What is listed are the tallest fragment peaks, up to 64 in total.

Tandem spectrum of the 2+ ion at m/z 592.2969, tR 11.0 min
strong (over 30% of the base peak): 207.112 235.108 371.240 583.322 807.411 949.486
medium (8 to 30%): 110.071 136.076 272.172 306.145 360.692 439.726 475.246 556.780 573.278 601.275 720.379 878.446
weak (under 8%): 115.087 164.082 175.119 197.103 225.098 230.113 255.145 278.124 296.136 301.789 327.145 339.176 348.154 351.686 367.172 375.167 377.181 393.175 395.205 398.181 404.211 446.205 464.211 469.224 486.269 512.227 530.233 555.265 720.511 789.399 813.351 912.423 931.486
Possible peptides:
1) AYAASHPDVPR, probability 99%
Modified residues: none | Monoisotopic mass: 1182.5782 Da | Explained intensity: 95% | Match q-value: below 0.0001 | Taxon: Sordaria macrospora | Order not fixed by the main ion series: none
Marked peaks:
m/z 110.07: imm H
m/z 136.08: imm Y
m/z 175.12: y1
m/z 197.10: internal SH-28
m/z 207.11: a2
m/z 225.10: internal SH
m/z 230.11: internal AAS
m/z 235.11: b2
m/z 255.15: y2-17
m/z 272.17: y2
m/z 278.12: internal ASH-18
m/z 296.14: internal ASH
m/z 306.15: b3
m/z 351.69: y6-18^2
m/z 360.69: y6^2
m/z 367.17: internal AASH
m/z 371.24: y3
m/z 377.18: b4
m/z 393.18: internal YAAS
m/z 395.21: y7-18^2
m/z 404.21: y7^2
m/z 439.73: y8^2
m/z 446.21: b5-18
m/z 464.21: b5
m/z 475.25: y9^2
m/z 486.27: y4
m/z 556.78: y10^2
m/z 573.28: a6
m/z 583.32: y5
m/z 601.28: b6
m/z 720.38: y6
m/z 789.40: y7-18
m/z 807.41: y7
m/z 813.35: b8
m/z 878.45: y8
m/z 912.42: b9
m/z 931.49: y9-18
m/z 949.49: y9

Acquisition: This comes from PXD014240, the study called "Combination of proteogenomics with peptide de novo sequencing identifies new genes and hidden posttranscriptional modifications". The origin of the sample is Sordaria macrospora. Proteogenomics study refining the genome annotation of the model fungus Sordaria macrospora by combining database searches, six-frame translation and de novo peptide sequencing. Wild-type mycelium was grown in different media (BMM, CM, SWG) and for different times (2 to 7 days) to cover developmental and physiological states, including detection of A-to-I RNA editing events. Experimental condition: strain: R19027 (wild type); genotype: wild type; genome: PRJNA391581; material: mycelium; time: 7 days; medium: BMM liquid medium; method: trypsin digestion, pH 8. The digest was prepared with trypsin.